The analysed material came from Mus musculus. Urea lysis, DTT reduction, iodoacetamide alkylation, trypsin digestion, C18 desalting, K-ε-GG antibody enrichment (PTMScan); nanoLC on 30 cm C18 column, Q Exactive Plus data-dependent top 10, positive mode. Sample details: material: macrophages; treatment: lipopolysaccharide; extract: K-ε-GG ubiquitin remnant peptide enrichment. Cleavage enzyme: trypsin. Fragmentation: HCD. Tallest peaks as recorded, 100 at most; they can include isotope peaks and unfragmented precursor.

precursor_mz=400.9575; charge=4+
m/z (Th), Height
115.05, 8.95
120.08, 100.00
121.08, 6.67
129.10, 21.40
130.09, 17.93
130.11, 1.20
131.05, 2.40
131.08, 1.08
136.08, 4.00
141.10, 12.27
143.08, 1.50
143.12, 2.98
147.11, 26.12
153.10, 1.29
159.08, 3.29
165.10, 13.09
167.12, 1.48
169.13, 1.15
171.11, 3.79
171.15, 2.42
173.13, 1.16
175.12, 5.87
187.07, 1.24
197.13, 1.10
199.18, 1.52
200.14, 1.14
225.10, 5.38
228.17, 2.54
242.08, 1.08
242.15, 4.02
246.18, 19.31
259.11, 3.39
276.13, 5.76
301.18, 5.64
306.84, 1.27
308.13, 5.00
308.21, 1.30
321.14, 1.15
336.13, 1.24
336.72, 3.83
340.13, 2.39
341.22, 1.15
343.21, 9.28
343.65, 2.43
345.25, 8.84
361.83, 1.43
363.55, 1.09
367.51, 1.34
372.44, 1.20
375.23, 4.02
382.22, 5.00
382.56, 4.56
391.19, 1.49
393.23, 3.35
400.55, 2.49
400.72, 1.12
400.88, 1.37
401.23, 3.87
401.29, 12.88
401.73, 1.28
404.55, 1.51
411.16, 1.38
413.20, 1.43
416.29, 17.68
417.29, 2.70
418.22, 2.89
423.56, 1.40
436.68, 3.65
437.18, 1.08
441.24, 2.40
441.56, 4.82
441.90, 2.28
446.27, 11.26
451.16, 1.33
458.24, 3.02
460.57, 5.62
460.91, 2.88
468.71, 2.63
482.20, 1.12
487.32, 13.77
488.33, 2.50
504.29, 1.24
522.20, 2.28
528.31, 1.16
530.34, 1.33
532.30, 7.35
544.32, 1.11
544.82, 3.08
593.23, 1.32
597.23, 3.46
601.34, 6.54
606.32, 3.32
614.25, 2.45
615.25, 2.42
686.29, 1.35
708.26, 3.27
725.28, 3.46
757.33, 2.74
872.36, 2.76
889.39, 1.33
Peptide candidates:
1. FQSHDAADK[GG]AAVVK [99%]
Monoisotopic mass: 1599.8005 Da; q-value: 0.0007; From protein: Heterogeneous nuclear ribonucleoprotein A0 (Hnrnpa0, Q9CX86); Location: 146-159; Order not fixed by the main ion series: F1-Q2, S3-D5
Peaks accounted for: F immonium (120.08); y1 (147.11); y1-H2O (129.10); y2 (246.18); y1-NH3 (130.09); y4 (416.29); y5 (487.32); y3 (345.25); F immonium M+1 (121.08); b2 (276.13); SH internal (225.10); b5++ (308.13); AAV internal (242.15); AV internal (171.11); b8++ (436.68); b2-NH3 (259.11); DA-CO internal (159.08); AV-CO internal (143.12); b8 (872.36); b7 (757.33); y4 M+1 (417.29); y2-H2O (228.17); y5 M+1 (488.33); b6++ (343.65); SHD internal (340.13); AA internal (143.08); SHDA internal (411.16); b6 (686.29); DA internal (187.07); y1-H2O M+1 (130.11); y3++ (173.13); AAVV internal (341.22); b8++ M+1 (437.18)